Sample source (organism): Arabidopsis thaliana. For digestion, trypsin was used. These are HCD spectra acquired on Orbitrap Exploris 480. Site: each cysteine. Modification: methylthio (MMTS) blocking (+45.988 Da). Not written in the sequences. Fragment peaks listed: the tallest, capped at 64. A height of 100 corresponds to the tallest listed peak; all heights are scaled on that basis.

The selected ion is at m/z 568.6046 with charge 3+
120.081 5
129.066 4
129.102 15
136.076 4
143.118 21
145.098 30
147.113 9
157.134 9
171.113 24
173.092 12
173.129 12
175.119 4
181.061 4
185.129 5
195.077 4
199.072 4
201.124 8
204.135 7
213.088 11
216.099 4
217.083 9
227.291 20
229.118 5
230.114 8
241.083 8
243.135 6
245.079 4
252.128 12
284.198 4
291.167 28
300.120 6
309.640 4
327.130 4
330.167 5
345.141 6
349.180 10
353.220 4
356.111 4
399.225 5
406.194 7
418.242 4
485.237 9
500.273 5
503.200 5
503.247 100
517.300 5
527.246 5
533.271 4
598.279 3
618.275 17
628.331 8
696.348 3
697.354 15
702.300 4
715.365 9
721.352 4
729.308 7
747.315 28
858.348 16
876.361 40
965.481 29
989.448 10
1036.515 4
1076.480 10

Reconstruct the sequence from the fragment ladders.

The precursor's neutral mass is 1702.792 Da, given m/z 568.6046 and charge 3+.

y ions, from the C-terminus, starting at water plus a proton (19.018):
y1 147.113: +128.095 = K
y2 204.135: +57.022 = G
y3 291.167: +87.032 = S
y4 406.194: +115.027 = D
y5 503.247: +97.053 = P
y6 618.275: +115.028 = D
y7 747.315: +129.040 = E
y8 876.361: +129.046 = E
y9 989.448: +113.087 = L/I
y10 1076.480: +87.032 = S
Last y ion to MH+: 627.32 = a stretch that the mass alone does not identify

b ladder (N-terminus first), start = proton (1.007):
b2 171.113: +170.106 = a gap that may be A + V, or G + L/I (this step gives no order)
b3 284.198: +113.085 = L/I
b4 399.225: +115.027 = D
b5 500.273: +101.048 = T
b6 628.331: +128.058 = Q
b7 715.365: +87.034 = S

From these steps alone: [170.106]LDTQSLEEDPDSGK. Any L could be I.

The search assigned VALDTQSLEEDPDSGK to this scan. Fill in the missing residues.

VA accounts for the 170.106 gap (calc. 170.106).
Its calculated mass is 1702.790 Da, and the precursor gives 1702.792.

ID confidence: very high, 99%
Ion assignments:
mz,ion
129.102,y(1)-H2O+
143.118,a(2)+
147.113,y(1)+
157.134,int(AL-CO)
171.113,b(2)+
173.129,int(SL-CO)
185.129,int(AL)
199.072,int(DT-H2O)
201.124,int(SL)
204.135,y(2)+
213.088,int(DP)
216.099,int(QS)
217.083,int(DT)
229.118,int(LD)
230.114,int(TQ)
243.135,int(LE)
245.079,int(ED)
252.128,y(5)++
284.198,b(3)+
291.167,y(3)+
300.120,int(PDS)
309.640,y(6)++
327.130,int(DTQ-H2O)
330.167,int(LDT)
345.141,int(DTQ)
399.225,b(4)+
406.194,y(4)+
485.237,y(5)-H2O+
500.273,b(5)+
503.247,y(5)+
618.275,y(6)+
628.331,b(6)+
697.354,b(7)-H2O+
702.300,y(13)-NH3++
715.365,b(7)+
729.308,y(7)-H2O+
747.315,y(7)+
858.348,y(8)-H2O+
876.361,y(8)+
989.448,y(9)+
1076.480,y(10)+